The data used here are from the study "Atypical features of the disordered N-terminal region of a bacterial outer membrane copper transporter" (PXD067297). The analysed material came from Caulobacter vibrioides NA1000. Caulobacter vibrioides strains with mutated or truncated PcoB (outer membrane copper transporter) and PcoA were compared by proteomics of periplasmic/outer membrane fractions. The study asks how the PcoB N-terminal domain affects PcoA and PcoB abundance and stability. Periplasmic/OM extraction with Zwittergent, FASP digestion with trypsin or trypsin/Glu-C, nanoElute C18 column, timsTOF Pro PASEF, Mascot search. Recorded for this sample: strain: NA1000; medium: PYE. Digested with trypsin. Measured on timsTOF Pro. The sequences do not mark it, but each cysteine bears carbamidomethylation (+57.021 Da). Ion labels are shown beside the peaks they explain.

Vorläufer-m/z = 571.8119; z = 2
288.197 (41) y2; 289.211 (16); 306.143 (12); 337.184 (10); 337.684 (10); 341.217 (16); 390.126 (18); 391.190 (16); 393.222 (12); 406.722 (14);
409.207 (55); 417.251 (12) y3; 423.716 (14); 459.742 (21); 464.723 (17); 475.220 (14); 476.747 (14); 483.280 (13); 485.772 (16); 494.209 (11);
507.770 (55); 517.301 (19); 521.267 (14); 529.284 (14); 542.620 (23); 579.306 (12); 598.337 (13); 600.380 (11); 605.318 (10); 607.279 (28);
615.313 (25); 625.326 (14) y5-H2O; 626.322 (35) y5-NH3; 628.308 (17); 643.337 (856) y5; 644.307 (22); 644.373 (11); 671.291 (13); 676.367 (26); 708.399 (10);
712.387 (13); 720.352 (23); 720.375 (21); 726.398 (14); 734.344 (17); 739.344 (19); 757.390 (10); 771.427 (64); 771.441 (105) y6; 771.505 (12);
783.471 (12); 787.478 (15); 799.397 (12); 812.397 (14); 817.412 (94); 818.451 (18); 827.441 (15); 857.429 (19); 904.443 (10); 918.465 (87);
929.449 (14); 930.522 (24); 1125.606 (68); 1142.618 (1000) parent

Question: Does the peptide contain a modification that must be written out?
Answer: Yes. Present: cyclisation to pyroglutamate on the N-terminus.

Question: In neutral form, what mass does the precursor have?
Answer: The expression (m/z − 1.00728) × 2 evaluates to 1141.609 Da.

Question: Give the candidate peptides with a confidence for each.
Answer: (-17.03)-QFLKPEELR (85%)

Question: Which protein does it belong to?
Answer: Ubiquinone biosynthesis O-methyltransferase (ubiG, B8H209), residues 202 to 210.

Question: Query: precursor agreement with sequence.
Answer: Theoretical m/z 571.8139; mass error -3.4 ppm.